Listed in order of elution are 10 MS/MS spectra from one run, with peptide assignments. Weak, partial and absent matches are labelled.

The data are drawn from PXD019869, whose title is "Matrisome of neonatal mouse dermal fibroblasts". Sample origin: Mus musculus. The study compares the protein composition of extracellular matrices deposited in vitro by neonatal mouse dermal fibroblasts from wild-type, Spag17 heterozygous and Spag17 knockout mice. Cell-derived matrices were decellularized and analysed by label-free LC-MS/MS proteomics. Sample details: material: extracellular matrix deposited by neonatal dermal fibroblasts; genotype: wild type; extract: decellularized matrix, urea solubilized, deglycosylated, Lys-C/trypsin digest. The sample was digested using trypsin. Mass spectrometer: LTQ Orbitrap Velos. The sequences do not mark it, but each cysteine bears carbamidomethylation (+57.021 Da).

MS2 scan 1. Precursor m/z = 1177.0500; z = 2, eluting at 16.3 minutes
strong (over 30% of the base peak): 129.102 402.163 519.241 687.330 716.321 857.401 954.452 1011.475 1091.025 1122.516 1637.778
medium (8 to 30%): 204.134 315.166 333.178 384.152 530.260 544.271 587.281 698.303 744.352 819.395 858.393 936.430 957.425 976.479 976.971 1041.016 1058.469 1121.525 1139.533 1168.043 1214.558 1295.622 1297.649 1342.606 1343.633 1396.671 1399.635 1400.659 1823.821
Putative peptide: GDTGAKGEP[+15.9949]GATGVQGPP[+15.9949]GPAGEEGK, 70%
Measured neutral mass: 2352.085 Da
Peak assignments:
- y2, 204.13
- y3, 333.18
- y5, 519.24
- y7, 687.33
- y8, 744.35
- y9, 857.40
- y10, 954.45
- y11, 1011.48
- y12, 1139.53
- y14, 1295.62
- y15, 1396.67
- y18, 1637.78
- y18++, 819.40
- y21++, 976.48
- y24++, 1091.03
- b5, 402.16
- b6, 530.26
- b7, 587.28
- b8, 716.32
- b11, 957.43
- b12, 1058.47
- b14, 1214.56
- b16, 1399.64
- y1-H2O, 129.10
- y3-H2O, 315.17
- y12-H2O, 1121.53
- y12-NH3, 1122.52
- b5-H2O, 384.15
- b8-H2O, 698.30
- parent-H2O++, 1168.04

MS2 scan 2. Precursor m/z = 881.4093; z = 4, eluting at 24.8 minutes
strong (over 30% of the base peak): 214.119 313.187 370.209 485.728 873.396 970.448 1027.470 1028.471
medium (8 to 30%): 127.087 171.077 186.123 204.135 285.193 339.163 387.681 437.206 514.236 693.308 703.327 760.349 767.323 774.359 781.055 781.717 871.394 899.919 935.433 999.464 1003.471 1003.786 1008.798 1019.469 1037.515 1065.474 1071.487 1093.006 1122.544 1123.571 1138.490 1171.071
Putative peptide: GQAGEP[+15.9949]GIAGFKGDQGPKGETGPAGP[+15.9949]QGAP[+15.9949]GP[+15.9949]AGEEGK, 15%; else GQAGEP[+15.9949]GIAGFKGDQGPKGETGP[+15.9949]AGPQGAP[+15.9949]GP[+15.9949]AGEEGK, 15%; else GQAGEP[+15.9949]GIAGFKGDQGP[+15.9949]KGETGPAGPQGAP[+15.9949]GP[+15.9949]AGEEGK, 10%
The doubt is over which residue is modified.
Measured neutral mass: 3521.608 Da
Peak assignments (best match):
- y2, 204.14
- y7, 703.33
- y8, 760.35
- y9, 873.40
- y9++, 437.21
- y21++, 970.45
- y33+++, 1027.47
- b22++, 1028.47
- y2-H2O, 186.12
- b22-H2O++, 1019.47

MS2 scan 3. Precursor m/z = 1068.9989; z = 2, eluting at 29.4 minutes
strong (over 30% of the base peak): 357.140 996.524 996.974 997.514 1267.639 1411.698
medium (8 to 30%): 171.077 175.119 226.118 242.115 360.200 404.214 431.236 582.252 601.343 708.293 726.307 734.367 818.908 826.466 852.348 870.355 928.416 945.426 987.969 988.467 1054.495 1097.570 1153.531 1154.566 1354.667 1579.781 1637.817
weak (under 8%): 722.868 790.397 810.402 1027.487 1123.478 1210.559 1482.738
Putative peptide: GSP[+15.9949]GADGPAGSP[+15.9949]GTP[+15.9949]GPQGIAGQR, 75%
Measured neutral mass: 2135.983 Da
Peak assignments:
- y1, 175.12
- y3, 360.20
- y4, 431.24
- y6, 601.34
- y10, 996.52
- y11, 1097.57
- y13, 1267.64
- y14, 1354.67
- y15, 1411.70
- y16, 1482.74
- y17, 1579.78
- y17++, 790.40
- y18++, 818.91
- y22++, 996.97
- b9, 726.31
- b11, 870.36
- y18-NH3++, 810.40
- y22-H2O++, 987.97
- y22-NH3++, 988.47
- b9-H2O, 708.29
- b11-H2O, 852.35
- b14-H2O, 1123.48
- int P[+15.9949]G, 171.08
- int PQ, 226.12
- int P[+15.9949]GA, 242.12
- int P[+15.9949]GAD, 357.14

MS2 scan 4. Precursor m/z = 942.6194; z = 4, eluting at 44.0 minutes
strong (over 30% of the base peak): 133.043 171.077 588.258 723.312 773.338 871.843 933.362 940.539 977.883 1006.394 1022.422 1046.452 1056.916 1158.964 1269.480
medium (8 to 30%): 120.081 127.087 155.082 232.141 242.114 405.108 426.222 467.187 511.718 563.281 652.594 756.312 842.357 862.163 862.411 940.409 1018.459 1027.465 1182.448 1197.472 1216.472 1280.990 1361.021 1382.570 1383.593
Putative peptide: GRCVDGQCICEDGFTGPDCAELSCPSDCHGHGR via the M+1 peak, 99%
Molecular formula: C146H224N50O56S6; Bond coverage: 20 of 32; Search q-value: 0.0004; Protein: Tenascin (Tnc, Q80YX1); Measured neutral mass: 3766.448 Da (M+1 peak)
Peak assignments:
- y2, 232.14
- y4, 426.22
- y5, 563.28
- y6, 723.31
- y9, 1022.42
- y9++, 511.72
- y10, 1182.45
- y11, 1269.48
- y12, 1382.57
- y13++, 756.31
- y15++, 871.84
- y17++, 977.88
- y18++, 1006.39
- y19++, 1056.92
- y21++, 1158.96
- y22++, 1216.47
- y23++, 1280.99
- y24++, 1361.02
- b5, 588.26
- b7, 773.34
- b8, 933.36
- b8++, 467.19
- b9, 1046.45
- a9, 1018.46
- int GP-CO, 127.09
- int GP, 155.08
- int CED, 405.11
- immonium F, 120.08
- immonium C(cam), 133.04

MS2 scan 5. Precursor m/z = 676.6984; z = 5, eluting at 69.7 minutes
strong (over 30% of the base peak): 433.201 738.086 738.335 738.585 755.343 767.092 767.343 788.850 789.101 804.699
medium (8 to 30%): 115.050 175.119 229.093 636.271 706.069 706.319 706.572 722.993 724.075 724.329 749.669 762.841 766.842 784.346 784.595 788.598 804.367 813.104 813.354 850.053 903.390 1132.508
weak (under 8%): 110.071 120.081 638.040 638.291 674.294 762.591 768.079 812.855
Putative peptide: GGNSN[+0.9840]GALCHFPFLYNNRN[+0.9840]YTDCTSEGRR, 30%; else GGNSN[+0.9840]GALCHFPFLYNN[+0.9840]RNYTDCTSEGRR, 30%; else GGNSN[+0.9840]GALCHFPFLYN[+0.9840]NRNYTDCTSEGRR, 20%
The doubt is over which residue is modified.
Measured neutral mass: 3378.456 Da
Peak assignments (best match):
- y1, 175.12
- y7++, 433.20
- y15+++, 636.27
- y17+++, 722.99
- y18++, 1132.51
- y18+++, 755.34
- y19+++, 804.37
- y20+++, 850.05
- y21+++, 903.39
- b2, 115.05
- b3, 229.09
- immonium H, 110.07
- immonium F, 120.08
- y19+++ 13C, 804.70

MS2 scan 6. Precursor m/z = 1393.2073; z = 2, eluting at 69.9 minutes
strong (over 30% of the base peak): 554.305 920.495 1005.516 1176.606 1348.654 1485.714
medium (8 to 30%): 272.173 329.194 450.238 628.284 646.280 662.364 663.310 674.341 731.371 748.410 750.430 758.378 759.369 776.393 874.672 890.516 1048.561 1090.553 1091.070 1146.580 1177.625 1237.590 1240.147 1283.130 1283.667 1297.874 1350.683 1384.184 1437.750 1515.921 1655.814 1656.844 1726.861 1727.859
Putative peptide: GYSGLQGLP[+15.9949]GLAGLHGDQGAP[+15.9949]GPVGPAGPR, 40%
Measured neutral mass: 2784.400 Da
Peak assignments:
- y2, 272.17
- y3, 329.19
- y6, 554.31
- y8, 750.43
- y10, 920.50
- y12, 1048.56
- y13, 1176.61
- y15, 1348.65
- y16, 1485.71
- y18, 1655.81
- y19, 1726.86
- y22++, 1005.52
- y24++, 1090.55
- b7, 663.31
- b8, 776.39
- b15, 1437.75
- b7-NH3, 646.28
- b8-H2O, 758.38
- b8-NH3, 759.37
- b14-NH3, 1283.67
- parent-H2O++, 1384.18
- y19 13C, 1727.86

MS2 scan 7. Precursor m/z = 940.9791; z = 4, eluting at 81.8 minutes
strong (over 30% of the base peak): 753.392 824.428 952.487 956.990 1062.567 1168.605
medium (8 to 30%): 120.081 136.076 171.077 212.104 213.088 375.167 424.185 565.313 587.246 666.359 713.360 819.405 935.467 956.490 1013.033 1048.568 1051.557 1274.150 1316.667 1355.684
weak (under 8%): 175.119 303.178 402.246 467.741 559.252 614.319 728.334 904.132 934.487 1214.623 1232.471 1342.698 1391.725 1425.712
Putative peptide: LSVGSVYRPNQN[+0.9840]GRGLPDLVPDPNYVQASTYVQR, 80%
Measured neutral mass: 3759.887 Da
Peak assignments:
- y1, 175.12
- y2, 303.18
- y3, 402.25
- y4, 565.31
- y5, 666.36
- y6, 753.39
- y7, 824.43
- y8, 952.49
- y9, 1051.56
- y10, 1214.62
- y12, 1425.71
- y12++, 713.36
- y14++, 819.41
- b12, 1316.67
- b18++, 956.49
- b19++, 1013.03
- b20++, 1062.57
- b22++, 1168.61
- b24++, 1274.15
- b25++, 1355.68
- b25+++, 904.13
- y8-H2O, 934.49
- y8-NH3, 935.47
- y8-H2O++, 467.74
- int PN, 212.10
- int PD, 213.09
- int PNY, 375.17
- int PDPN, 424.19
- int PDPNY, 587.25
- immonium Y, 136.08
- b18++ 13C, 956.99

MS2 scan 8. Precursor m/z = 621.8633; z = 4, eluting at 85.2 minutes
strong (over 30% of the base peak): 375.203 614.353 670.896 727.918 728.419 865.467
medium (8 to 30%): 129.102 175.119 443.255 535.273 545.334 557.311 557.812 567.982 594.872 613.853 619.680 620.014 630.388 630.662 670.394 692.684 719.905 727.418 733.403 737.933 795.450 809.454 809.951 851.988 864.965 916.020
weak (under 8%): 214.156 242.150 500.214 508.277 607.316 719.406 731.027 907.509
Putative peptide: QLINALQIN[+0.9840]NTAVGHALVLPARR via the M+1 peak, 85%
Molecular formula: C109H187N35O31; Bond coverage: 9 of 22; Protein: Collagen alpha-3(VI) chain (Col6a3, E9PWQ3); Measured neutral mass: 2483.424 Da (M+1 peak)
Peak assignments:
- y1, 175.12
- y10++, 545.33
- y11++, 594.87
- y12++, 630.39
- y14++, 737.93
- y15++, 795.45
- y16++, 851.99
- y17++, 916.02
- b2, 242.15
- y17-NH3++, 907.51
- a2, 214.16

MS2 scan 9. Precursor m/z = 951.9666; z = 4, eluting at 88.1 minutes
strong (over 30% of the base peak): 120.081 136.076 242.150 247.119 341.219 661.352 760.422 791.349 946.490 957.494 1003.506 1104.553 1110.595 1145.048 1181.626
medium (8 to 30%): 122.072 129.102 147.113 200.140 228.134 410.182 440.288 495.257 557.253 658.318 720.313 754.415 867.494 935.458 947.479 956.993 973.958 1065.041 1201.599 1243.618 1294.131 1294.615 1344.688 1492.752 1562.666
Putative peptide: LQVVQADIASIDSDAVVHPTN[+0.9840]TDFYTGGEVGNTLEK, 50%; else LQVVQADIASIDSDAVVHPTNTDFYTGGEVGNTLEK via the M+1 peak, 25%
A deamidated peptide is hard to tell from a heavier isotope of the unmodified one.
Measured neutral mass: 3803.837 Da
Peak assignments (best match):
- y1, 147.11
- y6, 661.35
- y7, 760.42
- y9, 946.49
- y10, 1003.51
- y11, 1104.55
- b2, 242.15
- b3, 341.22
- b4, 440.29
- b7, 754.42
- b8, 867.49
- y1-H2O, 129.10
- parent-H2O++++, 947.48
- int QV-CO, 200.14
- int QV, 228.13
- immonium F, 120.08
- immonium Y, 136.08

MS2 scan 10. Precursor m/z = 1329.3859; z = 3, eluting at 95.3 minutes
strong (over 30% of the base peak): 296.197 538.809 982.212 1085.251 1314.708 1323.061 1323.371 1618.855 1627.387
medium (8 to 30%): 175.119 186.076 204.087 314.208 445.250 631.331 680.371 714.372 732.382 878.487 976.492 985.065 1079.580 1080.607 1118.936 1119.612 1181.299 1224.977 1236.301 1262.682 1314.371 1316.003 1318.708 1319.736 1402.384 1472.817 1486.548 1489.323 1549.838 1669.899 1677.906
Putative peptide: VTIMWTPPDSVVSGYRVEVLPVSLPGEHGQRLPVNR via the M+1 peak, 90%
Molecular formula: C179H286N50O51S; Bond coverage: 10 of 35; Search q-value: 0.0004; Protein: Fibronectin (Fn1, P11276); Measured neutral mass: 3985.136 Da (M+1 peak)
Peak assignments:
- y1, 175.12
- y9++, 538.81
- y11, 1262.68
- y12++, 680.37
- y13, 1472.82
- y16++, 878.49
- y30++, 1627.39
- y31++, 1677.91
- b3, 314.21
- b4, 445.25
- b5, 631.33
- b6, 732.38
- y30-NH3++, 1618.86
- b3-H2O, 296.20
- b6-H2O, 714.37
- parent-H2O+++, 1323.06
- parent-NH3+++, 1323.37